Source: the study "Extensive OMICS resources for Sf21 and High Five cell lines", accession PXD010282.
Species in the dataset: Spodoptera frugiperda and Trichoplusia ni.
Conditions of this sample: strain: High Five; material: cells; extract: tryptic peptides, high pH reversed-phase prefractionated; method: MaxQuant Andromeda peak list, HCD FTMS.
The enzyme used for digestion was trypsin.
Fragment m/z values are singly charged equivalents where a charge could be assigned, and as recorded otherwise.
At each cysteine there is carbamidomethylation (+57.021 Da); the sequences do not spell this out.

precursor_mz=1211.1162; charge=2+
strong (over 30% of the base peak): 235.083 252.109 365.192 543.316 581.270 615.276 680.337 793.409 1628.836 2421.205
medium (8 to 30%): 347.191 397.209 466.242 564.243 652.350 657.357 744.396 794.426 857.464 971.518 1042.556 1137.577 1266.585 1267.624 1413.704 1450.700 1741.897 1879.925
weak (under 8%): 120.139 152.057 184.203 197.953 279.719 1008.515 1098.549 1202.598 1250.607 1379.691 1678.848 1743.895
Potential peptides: {"NHLTDVLSQEEIANLSNPVAEK": "99%"}
Mods: none
Calculated mass: 2420.2183 Da
Intensity explained: 80%
Bond coverage: 15 of 21
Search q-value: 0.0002
From protein: Nucleoprotein TPR (LOC113495827, A0A7E5VQQ7)
Observed mass: 2420.218 Da
Stretches of unproven order: N1-H2, S8-Q9, P18-V19, A20-K22
Fragment assignments: 252.109 (b2), 543.316 (y5), 680.337 (b6), 581.270 (b5), 365.192 (b3), 793.409 (b7), 235.083 (b2-NH3), 1628.836 (y15), 347.191 (y3), 744.396 (y7), 1450.700 (b13), 1042.556 (y10), 564.243 (b5-NH3), 657.357 (y6), 466.242 (b4), 1741.897 (y16), 1266.585 (b11), 971.518 (y9), 1413.704 (y13), 397.209 (internal PVAE), 857.464 (y8), 1379.691 (b12), 1008.515 (b9), 1202.598 (parent-NH3++)